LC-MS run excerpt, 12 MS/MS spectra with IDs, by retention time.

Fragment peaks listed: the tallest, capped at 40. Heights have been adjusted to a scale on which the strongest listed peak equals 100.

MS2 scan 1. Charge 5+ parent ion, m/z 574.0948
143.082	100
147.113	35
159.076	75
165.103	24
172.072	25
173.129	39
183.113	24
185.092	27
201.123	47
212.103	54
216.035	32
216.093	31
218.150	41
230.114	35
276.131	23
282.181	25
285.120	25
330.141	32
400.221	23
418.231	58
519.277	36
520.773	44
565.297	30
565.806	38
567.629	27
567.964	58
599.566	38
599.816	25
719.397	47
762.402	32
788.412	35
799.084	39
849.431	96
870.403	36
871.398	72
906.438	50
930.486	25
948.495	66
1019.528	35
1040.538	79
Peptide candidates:
  AASAGNPSSKPHSVPSHTLPSHSITPSSK (highly likely, 90%)
Modified residues: none | Share of listed intensity explained: 57%
Ions assigned: b_2 at 143.082; y_1 at 147.113; int(AS) at 159.076; int(GN) at 172.072; int(SI-CO) at 173.129; int(SI-H2O) at 183.113; int(PS) at 185.092; int(SI) at 201.123; b_3-H2O at 212.103; b_3 at 230.114; int(SAGN) at 330.141; y_4-H2O at 400.221; y_4 at 418.231; y_5 at 519.277; y_10++ at 520.773; y_7 at 719.397; y_15++ at 788.412; y_23+++ at 799.084; b_26+++ at 849.431; y_10 at 1040.538

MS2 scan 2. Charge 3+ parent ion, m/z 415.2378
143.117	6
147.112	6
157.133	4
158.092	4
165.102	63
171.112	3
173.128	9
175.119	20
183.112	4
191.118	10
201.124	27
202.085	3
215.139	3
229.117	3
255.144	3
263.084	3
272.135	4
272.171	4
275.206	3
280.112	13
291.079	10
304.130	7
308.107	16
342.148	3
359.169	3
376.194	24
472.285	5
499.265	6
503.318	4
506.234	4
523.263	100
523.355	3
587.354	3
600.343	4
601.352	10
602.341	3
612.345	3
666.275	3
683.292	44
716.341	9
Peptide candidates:
  DIRNLEDIKK (highly likely, 90%)
Modified residues: none | Share of listed intensity explained: 11%
Ions assigned: y_1 at 147.112; a_2 at 201.124; b_2 at 229.117; y_2 at 275.206; b_4 at 499.265; y_4 at 503.318; b_5 at 612.345

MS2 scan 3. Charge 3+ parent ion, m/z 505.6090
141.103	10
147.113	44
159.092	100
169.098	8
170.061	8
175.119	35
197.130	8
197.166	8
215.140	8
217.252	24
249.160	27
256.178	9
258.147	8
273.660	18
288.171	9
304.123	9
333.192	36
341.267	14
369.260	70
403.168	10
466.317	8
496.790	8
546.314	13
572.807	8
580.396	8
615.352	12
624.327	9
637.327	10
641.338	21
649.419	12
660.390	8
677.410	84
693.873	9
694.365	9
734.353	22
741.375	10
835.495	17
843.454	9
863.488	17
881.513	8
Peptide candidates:
  KLEC[Carbamidomethyl]ILPDGTGRR (highly likely, 90%)
Modified residues: carbamidomethylation on C4 | Share of listed intensity explained: 13%
Ions assigned: y_1 at 175.119; y_5++ at 273.660; y_5 at 546.314; y_10++ at 572.807; y_11++ at 637.327; y_12++ at 693.873; y_7-NH3 at 741.375

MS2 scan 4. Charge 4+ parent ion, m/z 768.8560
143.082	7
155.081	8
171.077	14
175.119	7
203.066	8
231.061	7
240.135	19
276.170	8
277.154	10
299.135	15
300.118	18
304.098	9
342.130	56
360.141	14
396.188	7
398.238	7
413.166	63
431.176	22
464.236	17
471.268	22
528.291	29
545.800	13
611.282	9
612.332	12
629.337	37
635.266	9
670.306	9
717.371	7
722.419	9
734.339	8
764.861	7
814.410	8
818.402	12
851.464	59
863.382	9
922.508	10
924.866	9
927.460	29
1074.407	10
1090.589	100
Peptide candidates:
  DDFKEVEKSDEDSDGDRPQASPGLGPGPK (highly likely, 90%)
Modified residues: none | Share of listed intensity explained: 10%
Ions assigned: a_2 at 203.066; b_2 at 231.061; y_4 at 398.238; b_5 at 635.266; y_15++ at 717.371; y_8 at 722.419; b_6 at 734.339; y_17++ at 818.402; b_7 at 863.382

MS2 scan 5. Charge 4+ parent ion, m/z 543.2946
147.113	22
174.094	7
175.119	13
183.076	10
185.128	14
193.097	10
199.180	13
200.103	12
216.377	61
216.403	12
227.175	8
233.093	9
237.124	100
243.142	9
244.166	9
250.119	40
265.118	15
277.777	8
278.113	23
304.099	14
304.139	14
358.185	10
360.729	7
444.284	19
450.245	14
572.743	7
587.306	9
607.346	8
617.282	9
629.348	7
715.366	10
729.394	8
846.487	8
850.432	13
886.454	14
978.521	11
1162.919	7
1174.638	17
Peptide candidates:
  TYNYVNKLPVKNEYPSIK (highly likely, 90%)
Modified residues: none | Share of listed intensity explained: 34%
Ions assigned: y_1 at 147.113; a_2 at 237.124; b_2 at 265.118; y_4 at 444.284; y_5 at 607.346; y_7 at 850.432; y_8 at 978.521; y_10 at 1174.638

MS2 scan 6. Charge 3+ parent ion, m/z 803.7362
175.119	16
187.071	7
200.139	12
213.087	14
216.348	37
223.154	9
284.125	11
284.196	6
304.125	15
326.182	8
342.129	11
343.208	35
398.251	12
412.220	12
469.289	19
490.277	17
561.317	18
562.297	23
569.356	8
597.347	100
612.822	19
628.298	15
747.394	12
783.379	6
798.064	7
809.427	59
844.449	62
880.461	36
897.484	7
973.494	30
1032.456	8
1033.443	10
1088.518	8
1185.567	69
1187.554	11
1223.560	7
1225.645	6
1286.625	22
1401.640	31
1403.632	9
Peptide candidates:
  RAAVAQPDAKDTPDEPWAFPAR (almost certain, 99%)
Modified residues: none | Share of listed intensity explained: 85%
Ions assigned: y_1 at 175.119; int(DA) at 187.071; int(AK) at 200.139; int(PD) at 213.087; int(PDA) at 284.125; y_3-NH3 at 326.182; int(PDE) at 342.129; y_3 at 343.208; b_4 at 398.251; int(PDAK) at 412.220; b_5 at 469.289; y_4 at 490.277; y_5 at 561.317; b_11++ at 562.297; a_6 at 569.356; b_6 at 597.347; b_12++ at 612.822; int(PDAKDT) at 628.298; y_6 at 747.394; b_15++ at 783.379; precursor-NH3+++ at 798.064; b_8 at 809.427; y_7 at 844.449; b_9 at 880.461; y_8 at 973.494; y_9 at 1088.518; y_10 at 1185.567; y_11 at 1286.625; y_12 at 1401.640

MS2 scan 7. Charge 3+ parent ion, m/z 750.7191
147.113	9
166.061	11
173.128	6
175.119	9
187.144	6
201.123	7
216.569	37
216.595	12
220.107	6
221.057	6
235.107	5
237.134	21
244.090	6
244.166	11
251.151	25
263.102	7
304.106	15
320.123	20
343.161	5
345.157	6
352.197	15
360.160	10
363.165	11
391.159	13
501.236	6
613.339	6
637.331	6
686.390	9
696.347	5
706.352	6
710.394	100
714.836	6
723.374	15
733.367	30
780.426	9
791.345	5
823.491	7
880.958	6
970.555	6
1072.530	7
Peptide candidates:
  FDGAVTLTHSGGHFIPAAAPQR (highly likely, 90%)
Modified residues: none | Share of listed intensity explained: 44%
Ions assigned: y_1 at 175.119; a_2 at 235.107; b_2 at 263.102; b_3 at 320.123; int(DGAV) at 343.161; int(LTH) at 352.197; a_4 at 363.165; b_4 at 391.159; y_6 at 613.339; y_7 at 710.394; y_14++ at 723.374; y_8 at 823.491; y_17++ at 880.958; y_9 at 970.555

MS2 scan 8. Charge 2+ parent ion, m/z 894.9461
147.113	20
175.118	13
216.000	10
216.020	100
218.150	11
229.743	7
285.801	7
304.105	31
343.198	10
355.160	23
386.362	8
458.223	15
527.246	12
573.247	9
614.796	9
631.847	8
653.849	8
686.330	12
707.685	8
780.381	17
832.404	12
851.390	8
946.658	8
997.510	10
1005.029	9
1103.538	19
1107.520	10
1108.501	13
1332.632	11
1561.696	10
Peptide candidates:
  KVDDDLGTIENLEEAK (almost certain, 99%)
Modified residues: none | Share of listed intensity explained: 26%
Ions assigned: y_1 at 147.113; y_2 at 218.150; b_3 at 343.198; b_4 at 458.223; b_5 at 573.247; b_6 at 686.330; y_7 at 832.404; y_10 at 1103.538; y_14 at 1561.696

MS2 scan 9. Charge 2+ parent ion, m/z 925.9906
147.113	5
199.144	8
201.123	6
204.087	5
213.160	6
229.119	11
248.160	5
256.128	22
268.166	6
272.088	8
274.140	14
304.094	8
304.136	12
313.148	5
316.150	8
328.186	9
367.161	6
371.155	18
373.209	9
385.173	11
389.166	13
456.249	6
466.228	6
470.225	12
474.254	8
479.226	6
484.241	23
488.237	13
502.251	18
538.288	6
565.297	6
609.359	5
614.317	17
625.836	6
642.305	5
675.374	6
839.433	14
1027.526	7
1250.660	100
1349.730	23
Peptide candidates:
  LDSSVVPNTVTEFTITK (highly likely, 90%)
Modified residues: none | Share of listed intensity explained: 65%
Ions assigned: y_1 at 147.113; int(VV) at 199.144; a_2 at 201.123; b_2 at 229.119; y_2 at 248.160; int(SSV-H2O) at 256.128; int(SSV) at 274.140; int(PNT) at 313.148; b_3 at 316.150; int(SSVV) at 373.209; b_4-H2O at 385.173; int(DSSV) at 389.166; a_5 at 474.254; b_5-H2O at 484.241; b_5 at 502.251; y_5 at 609.359; y_11++ at 625.836; int(PNTVTE) at 642.305; y_12++ at 675.374; y_11 at 1250.660; y_12 at 1349.730

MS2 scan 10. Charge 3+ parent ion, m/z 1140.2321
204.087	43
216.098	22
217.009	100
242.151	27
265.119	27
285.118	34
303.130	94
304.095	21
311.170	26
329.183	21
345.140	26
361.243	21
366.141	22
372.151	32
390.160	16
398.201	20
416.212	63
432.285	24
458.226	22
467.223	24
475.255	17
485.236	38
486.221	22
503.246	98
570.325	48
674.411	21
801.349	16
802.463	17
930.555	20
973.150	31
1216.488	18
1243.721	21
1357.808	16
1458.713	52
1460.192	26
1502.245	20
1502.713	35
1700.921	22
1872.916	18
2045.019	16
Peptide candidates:
  SSQLSPGTNEQSSATAGDSEQIAELKQELATLK (highly likely, 90%)
Modified residues: none | Share of listed intensity explained: 61%
Ions assigned: int(SQ) at 216.098; int(QL) at 242.151; b_3-H2O at 285.118; b_3 at 303.130; int(SQL-H2O) at 311.170; int(SQL) at 329.183; int(TNE) at 345.140; y_3 at 361.243; int(NEQ) at 372.151; b_4-H2O at 398.201; b_4 at 416.212; y_4 at 432.285; int(SEQI) at 458.226; b_5-H2O at 485.236; b_5-NH3 at 486.221; b_5 at 503.246; y_6 at 674.411; y_7 at 802.463; y_8 at 930.555; y_11 at 1243.721; y_28++ at 1458.713; y_29++ at 1502.245; y_15 at 1700.921

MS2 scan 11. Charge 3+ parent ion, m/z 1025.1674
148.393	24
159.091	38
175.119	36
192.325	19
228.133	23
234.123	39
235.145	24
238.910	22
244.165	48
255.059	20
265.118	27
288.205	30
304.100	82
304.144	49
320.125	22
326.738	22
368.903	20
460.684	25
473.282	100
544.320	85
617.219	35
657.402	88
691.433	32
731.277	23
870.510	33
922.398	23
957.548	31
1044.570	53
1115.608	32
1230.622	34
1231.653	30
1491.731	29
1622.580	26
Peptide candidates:
  AQGPDGGLTASTYSYLGGFDASSNVLAGQLR (highly likely, 90%)
Modified residues: none | Share of listed intensity explained: 51%
Ions assigned: y_1 at 175.119; int(GGL) at 228.133; int(TY) at 265.118; y_2 at 288.205; int(GFD) at 320.125; y_4 at 473.282; y_5 at 544.320; y_6 at 657.402; y_8 at 870.510; y_9 at 957.548; y_10 at 1044.570; y_11 at 1115.608; y_12 at 1230.622; y_15 at 1491.731

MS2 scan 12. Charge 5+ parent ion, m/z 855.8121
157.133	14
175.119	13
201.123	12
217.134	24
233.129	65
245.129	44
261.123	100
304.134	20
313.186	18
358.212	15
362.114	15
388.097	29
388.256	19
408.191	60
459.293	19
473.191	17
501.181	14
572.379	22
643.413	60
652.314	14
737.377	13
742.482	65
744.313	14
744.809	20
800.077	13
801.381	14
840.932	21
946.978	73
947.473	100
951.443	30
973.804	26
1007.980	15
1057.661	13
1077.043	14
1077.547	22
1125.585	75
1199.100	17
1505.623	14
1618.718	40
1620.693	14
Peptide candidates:
  NSC[Carbamidomethyl]ISGERGEEQSAIPYFPFIPDQPFRVEILC[Carbamidomethyl]EHPR (highly likely, 90%)
Modified residues: carbamidomethylation on C3 and carbamidomethylation on C32 | Share of listed intensity explained: 52%
Ions assigned: y_1 at 175.119; y_4-NH3++ at 261.123; int(PFI) at 358.212; b_3 at 362.114; int(PYF) at 408.191; int(PYFPF) at 652.314; b_14-H2O++ at 744.313; b_14-NH3++ at 744.809; y_13++ at 840.932; y_15++ at 946.978; y_15++ 13C at 947.473; y_17++ at 1077.043; y_17++ 13C at 1077.547; y_18++ at 1125.585; y_19++ at 1199.100; b_14 at 1505.623; b_15 at 1618.718

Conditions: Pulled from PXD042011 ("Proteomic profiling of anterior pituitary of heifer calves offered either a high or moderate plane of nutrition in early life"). Material from Bos taurus was analysed. Frozen pituitary tissue was bead-homogenised and the protein extracted, then digested with the PreOmics iST kit. Label-free LC-MS/MS used an M-Class UPLC coupled to a Q Exactive HF-X in random order. Proteins were quantified with MaxQuant. Digestion protease: trypsin. Precursors were fragmented using HCD.